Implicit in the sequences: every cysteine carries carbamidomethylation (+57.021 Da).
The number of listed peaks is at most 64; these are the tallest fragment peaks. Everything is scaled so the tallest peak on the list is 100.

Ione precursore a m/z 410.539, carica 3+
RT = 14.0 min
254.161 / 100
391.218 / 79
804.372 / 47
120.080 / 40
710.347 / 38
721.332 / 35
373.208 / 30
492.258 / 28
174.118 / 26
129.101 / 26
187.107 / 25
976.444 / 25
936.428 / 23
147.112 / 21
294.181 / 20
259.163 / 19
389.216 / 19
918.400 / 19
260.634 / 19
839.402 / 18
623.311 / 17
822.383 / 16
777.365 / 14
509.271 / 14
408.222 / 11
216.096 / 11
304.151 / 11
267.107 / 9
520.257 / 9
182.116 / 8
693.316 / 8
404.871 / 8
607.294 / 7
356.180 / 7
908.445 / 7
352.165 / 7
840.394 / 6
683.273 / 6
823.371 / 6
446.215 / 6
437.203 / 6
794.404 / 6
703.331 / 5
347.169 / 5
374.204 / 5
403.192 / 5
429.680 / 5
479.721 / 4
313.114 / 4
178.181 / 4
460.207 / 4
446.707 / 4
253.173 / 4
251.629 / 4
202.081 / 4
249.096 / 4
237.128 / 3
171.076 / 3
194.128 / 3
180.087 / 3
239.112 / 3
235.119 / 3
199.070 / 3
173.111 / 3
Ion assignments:
ion	m/z
immonium F	120.080
y1-H2O	129.101
y1	147.112
b3-H2O++	187.107
int SN	202.081
int NT	216.096
int PH	235.119
int HE-CO	239.112
int HE-H2O	249.096
b4-H2O++	251.629
b2	254.161
b4++	260.634
int HE	267.107
y2	294.181
b5++	304.151
y6-NH3++	347.169
b6-H2O++	352.165
b3-H2O	373.208
b3	391.218
y3	408.222
b8-NH3++	460.207
y8-H2O++	479.721
y4	509.271
b4	520.257
b5	607.294
y5	623.311
y6-NH3	693.316
b6-H2O	703.331
y6	710.347
b6	721.332
b7-H2O	804.372
b7	822.383
b8	936.428
y8	976.444
Hits: {"RPHESNTNFK": 0.99}
Modifications: none
Molecular formula: C52H80N18O17
Calculated monoisotopic mass: 1228.5949 Da
Cleavages seen: 8 of 9

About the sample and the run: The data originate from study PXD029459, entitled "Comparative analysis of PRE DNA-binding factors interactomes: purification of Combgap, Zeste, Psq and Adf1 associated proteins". The origin of the sample is Drosophila melanogaster. The sample: strain: S2 cells; material: nuclear extract; extract: immunoprecipitation eluate. Proteins were cut into peptides with trypsin. The instrument in this experiment was Orbitrap Fusion Lumos.